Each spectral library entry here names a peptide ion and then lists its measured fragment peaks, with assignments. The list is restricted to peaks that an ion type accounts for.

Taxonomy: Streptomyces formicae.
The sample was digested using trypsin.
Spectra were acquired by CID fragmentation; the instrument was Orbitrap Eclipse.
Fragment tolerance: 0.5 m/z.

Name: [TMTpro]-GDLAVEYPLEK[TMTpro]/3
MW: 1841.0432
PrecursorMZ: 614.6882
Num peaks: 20
380.70 80 b5²⁺
395.73 999 y4²⁺
445.25 304 b6²⁺
451.38 748 y1
452.32 142 y1 13C
477.24 254 b2
526.76 459 b7²⁺
541.89 81 y6²⁺
575.80 167 b8²⁺
580.28 397 y2
581.28 76 y2 13C
632.22 80 b9²⁺
661.35 75 b4
693.45 111 y3
696.85 311 b10²⁺
760.50 122 b5
790.56 617 y4
889.51 531 b6
890.52 262 b6 13C
1052.56 538 b7
Reliability: 99%